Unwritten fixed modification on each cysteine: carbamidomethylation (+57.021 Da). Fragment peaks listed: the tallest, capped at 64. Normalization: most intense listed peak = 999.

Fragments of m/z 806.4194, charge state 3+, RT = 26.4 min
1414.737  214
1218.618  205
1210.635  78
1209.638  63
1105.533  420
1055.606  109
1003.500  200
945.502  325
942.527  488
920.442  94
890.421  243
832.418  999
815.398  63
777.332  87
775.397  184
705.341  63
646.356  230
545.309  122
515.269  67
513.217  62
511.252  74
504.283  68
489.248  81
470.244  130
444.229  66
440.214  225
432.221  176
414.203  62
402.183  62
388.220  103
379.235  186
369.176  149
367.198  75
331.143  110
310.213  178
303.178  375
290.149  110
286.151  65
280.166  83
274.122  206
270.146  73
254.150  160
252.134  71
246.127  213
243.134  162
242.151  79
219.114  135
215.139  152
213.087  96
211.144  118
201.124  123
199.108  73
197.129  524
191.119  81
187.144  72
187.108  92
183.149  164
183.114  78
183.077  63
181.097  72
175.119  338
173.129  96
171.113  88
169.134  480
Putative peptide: FAAAQACGLIPVLCIGETLEQR 99%
Mods: only the fixed ones | Molecular formula: C105H173N29O32S2 | Precursor mass error: +5.0 ppm | Share of listed intensity explained: 70% | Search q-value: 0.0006 | Neutral mass: 2416.236 Da
Peaks accounted for: {"169.134": "int PV-CO", "171.113": "int GL", "175.119": "y1", "183.149": "int IP-CO", "187.144": "int TL-CO", "191.119": "a2", "197.129": "int PV", "211.144": "int IP", "215.139": "int TL", "219.114": "b2", "243.134": "int LE", "246.127": "int LC-CO", "274.122": "int LC", "286.151": "y2-NH3", "290.149": "b3", "303.178": "y2", "310.213": "int IPV", "331.143": "int CGL", "402.183": "int ACGL", "432.221": "y3", "444.229": "int CGLI", "470.244": "int PVLC", "489.248": "b5", "545.309": "y4", "646.356": "y5", "775.397": "y6", "777.332": "b8", "815.398": "y7-NH3", "832.418": "y7", "890.421": "b9", "945.502": "y8", "1003.500": "b10", "1105.533": "y9", "1218.618": "y10", "1414.737": "y12"}

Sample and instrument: The protein sample was treated with trypsin for digestion. Acquired on Q Exactive with HCD.